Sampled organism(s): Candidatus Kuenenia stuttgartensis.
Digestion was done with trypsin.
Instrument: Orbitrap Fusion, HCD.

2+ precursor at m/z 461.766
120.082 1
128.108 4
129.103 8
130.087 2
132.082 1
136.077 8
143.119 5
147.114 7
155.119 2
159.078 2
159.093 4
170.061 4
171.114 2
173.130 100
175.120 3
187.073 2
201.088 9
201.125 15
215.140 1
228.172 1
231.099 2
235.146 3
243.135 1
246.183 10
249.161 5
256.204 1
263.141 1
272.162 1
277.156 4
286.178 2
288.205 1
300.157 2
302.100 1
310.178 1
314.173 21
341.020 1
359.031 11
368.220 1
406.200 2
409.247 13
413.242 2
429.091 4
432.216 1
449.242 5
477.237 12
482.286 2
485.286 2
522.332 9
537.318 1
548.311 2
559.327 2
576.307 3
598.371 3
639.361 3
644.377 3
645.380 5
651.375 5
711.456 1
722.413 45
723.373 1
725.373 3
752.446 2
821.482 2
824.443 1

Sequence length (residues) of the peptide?
Number of residues: 8.

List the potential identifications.
#1 TVAEIYVK (confident)

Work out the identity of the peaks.
173.130 → a2
722.413 → y6
314.173 → int AEI
201.125 → b2
409.247 → y3
477.237 → int AEIY
246.183 → y2
201.088 → int AE
522.332 → y4
129.103 → y1-H2O
136.077 → immonium Y
147.114 → y1
651.375 → y5
249.161 → int IY-CO
143.119 → int VA-CO
277.156 → int IY
235.146 → int YV-CO
130.087 → y1-NH3
821.482 → y7
406.200 → int EIY
300.157 → int VAE
413.242 → int VAEI
171.114 → int VA
243.135 → int EI
263.141 → int YV
228.172 → y2-H2O
215.140 → int EI-CO
272.162 → b3

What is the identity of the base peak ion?
m/z 173.130 is a2: the first 2 residues (TV), charge 1+, minus CO.